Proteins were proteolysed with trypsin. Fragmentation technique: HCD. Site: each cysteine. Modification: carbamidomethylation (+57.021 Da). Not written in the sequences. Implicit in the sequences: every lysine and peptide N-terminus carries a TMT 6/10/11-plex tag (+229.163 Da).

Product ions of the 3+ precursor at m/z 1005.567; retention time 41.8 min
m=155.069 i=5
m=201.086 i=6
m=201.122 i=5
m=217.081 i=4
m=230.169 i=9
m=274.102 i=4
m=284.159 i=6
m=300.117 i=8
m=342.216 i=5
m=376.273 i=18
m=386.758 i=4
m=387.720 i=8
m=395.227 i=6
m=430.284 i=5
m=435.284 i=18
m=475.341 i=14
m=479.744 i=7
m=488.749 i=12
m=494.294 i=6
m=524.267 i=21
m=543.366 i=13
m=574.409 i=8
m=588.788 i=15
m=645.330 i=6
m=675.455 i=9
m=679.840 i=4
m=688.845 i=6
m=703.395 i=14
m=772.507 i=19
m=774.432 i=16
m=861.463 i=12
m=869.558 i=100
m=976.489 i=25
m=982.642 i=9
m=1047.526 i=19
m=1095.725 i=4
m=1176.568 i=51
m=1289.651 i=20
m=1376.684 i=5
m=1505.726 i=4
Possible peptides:
  SLLCASDAELSETLSLLLPPTVVK (secure)
Mods: only the fixed ones
Calculated monoisotopic mass: 3013.7027 Da
Explained intensity: 80%
Cleavage: one end was not made by the enzyme
What each peak is: 201.086 is AE internal; 201.122 is LS internal; 217.081 is SE internal; 230.169 is whole tag; 274.102 is ASD internal; 376.273 is y1; 386.758 is y5²⁺; 395.227 is PPTV internal; 430.284 is b2; 435.284 is y6²⁺; 475.341 is y2; 494.294 is PPTVV internal; 543.366 is b3; 574.409 is y3; 675.455 is y4; 703.395 is b4; 772.507 is y5; 774.432 is b5; 861.463 is b6; 869.558 is y6; 976.489 is b7; 982.642 is y7; 1047.526 is b8; 1095.725 is y8; 1176.568 is b9; 1289.651 is b10; 1376.684 is b11; 1505.726 is b12